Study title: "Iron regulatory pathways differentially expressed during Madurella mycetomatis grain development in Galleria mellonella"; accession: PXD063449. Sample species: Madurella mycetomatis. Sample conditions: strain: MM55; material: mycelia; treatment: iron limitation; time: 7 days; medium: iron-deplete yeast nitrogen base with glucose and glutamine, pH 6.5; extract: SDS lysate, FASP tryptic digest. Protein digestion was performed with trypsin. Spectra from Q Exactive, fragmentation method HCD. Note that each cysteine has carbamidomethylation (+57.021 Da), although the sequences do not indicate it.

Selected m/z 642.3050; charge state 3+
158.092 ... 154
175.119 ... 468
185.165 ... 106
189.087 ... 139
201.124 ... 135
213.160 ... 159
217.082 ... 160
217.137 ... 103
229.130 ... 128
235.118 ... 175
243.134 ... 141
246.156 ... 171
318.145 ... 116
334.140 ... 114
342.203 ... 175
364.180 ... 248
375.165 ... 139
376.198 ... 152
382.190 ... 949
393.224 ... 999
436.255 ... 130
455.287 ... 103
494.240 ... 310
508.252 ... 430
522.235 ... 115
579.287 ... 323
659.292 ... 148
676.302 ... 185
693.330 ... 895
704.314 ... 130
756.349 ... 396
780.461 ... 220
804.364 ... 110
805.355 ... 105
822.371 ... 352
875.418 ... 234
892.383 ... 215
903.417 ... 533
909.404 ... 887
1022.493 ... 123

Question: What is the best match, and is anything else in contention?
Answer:
1. MIHPGYGFLSENADFAR (99%)

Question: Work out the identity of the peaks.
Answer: {"175.119": "y1", "246.156": "y2", "393.224": "y3", "508.252": "y4", "579.287": "y5", "693.330": "y6", "822.371": "y7", "909.404": "y8", "1022.493": "y9", "382.190": "b3", "756.349": "b7", "903.417": "b8", "158.092": "y1-NH3", "229.130": "y2-NH3", "376.198": "y3-NH3", "676.302": "y6-NH3", "804.364": "y7-H2O", "892.383": "y8-NH3", "364.180": "b3-H2O", "217.137": "a2", "875.418": "a8", "189.087": "internal-SE-CO", "201.124": "internal-LS", "217.082": "internal-SE", "235.118": "internal-HP", "318.145": "internal-PGY", "334.140": "internal-ADF", "375.165": "internal-PGYG", "522.235": "internal-PGYGF"}

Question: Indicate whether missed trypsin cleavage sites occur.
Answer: No site was missed.